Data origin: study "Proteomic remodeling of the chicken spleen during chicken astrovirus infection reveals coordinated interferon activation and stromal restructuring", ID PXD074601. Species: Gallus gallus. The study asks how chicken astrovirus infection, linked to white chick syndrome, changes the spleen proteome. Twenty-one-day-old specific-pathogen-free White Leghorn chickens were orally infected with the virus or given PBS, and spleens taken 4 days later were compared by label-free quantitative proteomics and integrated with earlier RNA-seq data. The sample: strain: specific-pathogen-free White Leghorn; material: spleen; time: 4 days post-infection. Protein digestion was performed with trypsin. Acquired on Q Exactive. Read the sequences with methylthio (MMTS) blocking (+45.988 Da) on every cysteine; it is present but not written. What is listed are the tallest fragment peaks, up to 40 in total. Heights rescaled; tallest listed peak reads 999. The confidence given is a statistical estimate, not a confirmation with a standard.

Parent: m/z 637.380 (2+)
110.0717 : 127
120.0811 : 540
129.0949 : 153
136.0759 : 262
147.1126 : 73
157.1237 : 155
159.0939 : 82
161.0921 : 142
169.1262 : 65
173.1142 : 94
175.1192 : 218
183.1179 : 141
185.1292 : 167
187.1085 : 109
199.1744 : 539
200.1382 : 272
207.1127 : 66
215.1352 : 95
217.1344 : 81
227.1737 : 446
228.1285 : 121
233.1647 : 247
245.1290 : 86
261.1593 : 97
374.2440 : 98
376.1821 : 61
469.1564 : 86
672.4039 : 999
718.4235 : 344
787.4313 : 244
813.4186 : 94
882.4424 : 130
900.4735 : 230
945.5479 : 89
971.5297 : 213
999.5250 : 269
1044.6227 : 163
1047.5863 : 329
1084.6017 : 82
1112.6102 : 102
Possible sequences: {"ILFIDPSLTVR": "99%"}
Calculated mass: 1272.7442 Da | Bonds covered: 5 of 10 | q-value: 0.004 | Species: Gallus gallus | Precursor neutral mass: 1272.745 Da
Interpreted peaks:
110.0717 : 127 [?]
120.0811 : 540 [immonium F]
129.0949 : 153 [?]
136.0759 : 262 [?]
147.1126 : 73 [?]
157.1237 : 155 [?]
159.0939 : 82 [?]
161.0921 : 142 [?]
169.1262 : 65 [?]
173.1142 : 94 [?]
175.1192 : 218 [y1]
183.1179 : 141 [?]
185.1292 : 167 [?]
187.1085 : 109 [?]
199.1744 : 539 [?]
200.1382 : 272 [?]
207.1127 : 66 [?]
215.1352 : 95 [?]
217.1344 : 81 [?]
227.1737 : 446 [b2]
228.1285 : 121 [?]
233.1647 : 247 [?]
245.1290 : 86 [?]
261.1593 : 97 [?]
374.2440 : 98 [b3]
376.1821 : 61 [?]
469.1564 : 86 [?]
672.4039 : 999 [y6]
718.4235 : 344 [?]
787.4313 : 244 [y7]
813.4186 : 94 [?]
882.4424 : 130 [?]
900.4735 : 230 [?]
945.5479 : 89 [?]
971.5297 : 213 [?]
999.5250 : 269 [?]
1044.6227 : 163 [?]
1047.5863 : 329 [y9]
1084.6017 : 82 [?]
1112.6102 : 102 [?]